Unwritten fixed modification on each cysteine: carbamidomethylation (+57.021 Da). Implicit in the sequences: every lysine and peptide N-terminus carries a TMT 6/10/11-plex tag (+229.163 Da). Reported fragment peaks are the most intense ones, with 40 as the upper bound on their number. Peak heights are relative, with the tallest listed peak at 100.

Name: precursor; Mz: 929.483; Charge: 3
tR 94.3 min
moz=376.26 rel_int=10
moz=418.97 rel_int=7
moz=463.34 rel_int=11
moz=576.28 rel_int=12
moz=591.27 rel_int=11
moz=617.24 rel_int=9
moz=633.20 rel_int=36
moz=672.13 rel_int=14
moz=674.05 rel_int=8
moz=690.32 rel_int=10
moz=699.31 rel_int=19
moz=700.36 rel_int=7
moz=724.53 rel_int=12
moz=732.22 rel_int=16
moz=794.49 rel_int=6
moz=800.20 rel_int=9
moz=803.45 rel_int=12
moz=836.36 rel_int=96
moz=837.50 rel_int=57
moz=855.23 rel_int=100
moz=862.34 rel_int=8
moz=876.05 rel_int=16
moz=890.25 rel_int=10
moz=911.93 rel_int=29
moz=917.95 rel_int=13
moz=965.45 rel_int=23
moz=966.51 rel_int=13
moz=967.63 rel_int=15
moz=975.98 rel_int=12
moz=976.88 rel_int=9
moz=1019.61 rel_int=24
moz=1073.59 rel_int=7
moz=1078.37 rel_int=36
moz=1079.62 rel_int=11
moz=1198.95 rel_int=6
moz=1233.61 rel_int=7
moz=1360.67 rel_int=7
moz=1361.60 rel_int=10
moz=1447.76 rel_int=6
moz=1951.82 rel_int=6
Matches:
1. QDLITCLDTASNFLEPEFSK	99%
Elemental formula: C118[13C]8H198N26[15N]2O40S; Calculated monoisotopic mass: 2785.4250 Da; Explained intensity: 63%; Taxon: Homo sapiens; Neutral mass: 2785.427 Da; Order not shown by the fragments: Q1-I4, T5-L7, D8-A10, N12-F13, P16-F18
Interpreted peaks:
moz=376.26 rel_int=10 annotation=y1
moz=418.97 rel_int=7 annotation=y5²⁺
moz=463.34 rel_int=11 annotation=y2
moz=576.28 rel_int=12 annotation=unknown
moz=591.27 rel_int=11 annotation=unknown
moz=617.24 rel_int=9 annotation=unknown
moz=633.20 rel_int=36 annotation=unknown
moz=672.13 rel_int=14 annotation=unknown
moz=674.05 rel_int=8 annotation=unknown
moz=690.32 rel_int=10 annotation=unknown
moz=699.31 rel_int=19 annotation=b4
moz=700.36 rel_int=7 annotation=b4 iso1
moz=724.53 rel_int=12 annotation=b11²⁺
moz=732.22 rel_int=16 annotation=unknown
moz=794.49 rel_int=6 annotation=unknown
moz=800.20 rel_int=9 annotation=y12²⁺ or b5
moz=803.45 rel_int=12 annotation=unknown
moz=836.36 rel_int=96 annotation=y5
moz=837.50 rel_int=57 annotation=y5 iso1
moz=855.23 rel_int=100 annotation=b13²⁺
moz=862.34 rel_int=8 annotation=unknown
moz=876.05 rel_int=16 annotation=unknown
moz=890.25 rel_int=10 annotation=unknown
moz=911.93 rel_int=29 annotation=b14²⁺
moz=917.95 rel_int=13 annotation=unknown
moz=965.45 rel_int=23 annotation=y6
moz=966.51 rel_int=13 annotation=y6 iso1
moz=967.63 rel_int=15 annotation=unknown
moz=975.98 rel_int=12 annotation=b15²⁺
moz=976.88 rel_int=9 annotation=unknown
moz=1019.61 rel_int=24 annotation=unknown
moz=1073.59 rel_int=7 annotation=b7
moz=1078.37 rel_int=36 annotation=y7
moz=1079.62 rel_int=11 annotation=unknown
moz=1198.95 rel_int=6 annotation=unknown
moz=1233.61 rel_int=7 annotation=unknown
moz=1360.67 rel_int=7 annotation=b10
moz=1361.60 rel_int=10 annotation=unknown
moz=1447.76 rel_int=6 annotation=b11
moz=1951.82 rel_int=6 annotation=unknown

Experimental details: This one is from Homo sapiens. Sample details: material: cells (streptavidin-enriched proximity-labeled proteins); genotype: doxycycline-inducible AT1R-APEX overexpression; extract: biotin-streptavidin enrichment; method: TMT multiplexed labeling, Orbitrap. Peptides were generated by digestion with trypsin. Fragmentation: CID. Fragment masses are of low resolution, good to about 0.5 m/z.